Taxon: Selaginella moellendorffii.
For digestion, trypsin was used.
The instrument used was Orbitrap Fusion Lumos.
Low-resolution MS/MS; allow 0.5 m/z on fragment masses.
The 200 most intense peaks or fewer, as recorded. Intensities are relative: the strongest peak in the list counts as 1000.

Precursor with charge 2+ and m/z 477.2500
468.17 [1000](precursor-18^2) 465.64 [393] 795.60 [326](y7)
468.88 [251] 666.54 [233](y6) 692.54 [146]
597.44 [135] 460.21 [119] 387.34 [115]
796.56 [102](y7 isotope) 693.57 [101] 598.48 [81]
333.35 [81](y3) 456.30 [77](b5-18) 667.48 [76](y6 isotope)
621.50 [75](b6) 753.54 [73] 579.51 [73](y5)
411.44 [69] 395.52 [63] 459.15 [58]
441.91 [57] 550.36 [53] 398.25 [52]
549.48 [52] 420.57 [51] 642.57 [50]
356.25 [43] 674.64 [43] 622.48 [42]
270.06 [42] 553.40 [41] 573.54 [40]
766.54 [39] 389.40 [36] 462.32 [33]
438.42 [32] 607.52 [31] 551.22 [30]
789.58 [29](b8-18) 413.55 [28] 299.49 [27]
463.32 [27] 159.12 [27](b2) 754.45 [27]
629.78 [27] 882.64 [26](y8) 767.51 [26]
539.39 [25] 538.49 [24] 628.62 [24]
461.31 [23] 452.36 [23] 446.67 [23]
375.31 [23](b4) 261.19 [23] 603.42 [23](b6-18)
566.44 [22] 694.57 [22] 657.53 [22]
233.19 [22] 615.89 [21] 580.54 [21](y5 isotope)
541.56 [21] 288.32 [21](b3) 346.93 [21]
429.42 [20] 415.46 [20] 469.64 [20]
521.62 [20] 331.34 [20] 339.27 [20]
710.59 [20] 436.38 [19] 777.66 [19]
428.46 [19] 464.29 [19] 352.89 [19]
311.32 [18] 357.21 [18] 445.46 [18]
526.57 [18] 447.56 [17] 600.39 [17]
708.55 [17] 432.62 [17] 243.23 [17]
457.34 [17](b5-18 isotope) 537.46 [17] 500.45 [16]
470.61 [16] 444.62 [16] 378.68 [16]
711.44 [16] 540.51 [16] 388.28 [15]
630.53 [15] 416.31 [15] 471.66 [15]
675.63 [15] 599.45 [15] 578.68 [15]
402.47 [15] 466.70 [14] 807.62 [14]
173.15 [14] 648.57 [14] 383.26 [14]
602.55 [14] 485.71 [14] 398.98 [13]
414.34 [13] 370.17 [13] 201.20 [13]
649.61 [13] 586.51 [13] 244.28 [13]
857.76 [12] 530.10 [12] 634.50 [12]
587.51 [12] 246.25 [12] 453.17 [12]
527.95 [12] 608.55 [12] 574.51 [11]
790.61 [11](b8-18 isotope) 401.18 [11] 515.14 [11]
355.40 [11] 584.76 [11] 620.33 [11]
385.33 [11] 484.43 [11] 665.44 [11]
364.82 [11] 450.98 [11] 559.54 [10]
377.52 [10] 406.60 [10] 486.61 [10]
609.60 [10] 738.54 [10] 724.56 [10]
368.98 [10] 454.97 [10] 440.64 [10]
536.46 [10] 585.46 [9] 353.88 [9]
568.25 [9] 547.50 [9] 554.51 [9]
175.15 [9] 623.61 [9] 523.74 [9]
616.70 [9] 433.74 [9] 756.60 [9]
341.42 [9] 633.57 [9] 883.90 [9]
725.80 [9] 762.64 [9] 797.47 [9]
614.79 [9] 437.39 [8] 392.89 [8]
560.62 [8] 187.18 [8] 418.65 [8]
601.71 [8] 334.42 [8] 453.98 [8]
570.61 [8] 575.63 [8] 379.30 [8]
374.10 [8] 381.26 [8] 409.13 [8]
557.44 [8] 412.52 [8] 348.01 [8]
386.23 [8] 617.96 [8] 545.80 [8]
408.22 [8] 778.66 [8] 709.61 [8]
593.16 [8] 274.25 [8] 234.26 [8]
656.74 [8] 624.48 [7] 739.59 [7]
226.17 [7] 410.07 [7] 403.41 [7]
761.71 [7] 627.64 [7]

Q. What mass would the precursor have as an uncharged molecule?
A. It is 952.485 Da, since (m/z − 1.00728) × 2 gives that value.

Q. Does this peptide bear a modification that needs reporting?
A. No, none.

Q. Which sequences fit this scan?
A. ASESVFSVK
Match probability: 0.99
Alternatives: none in contention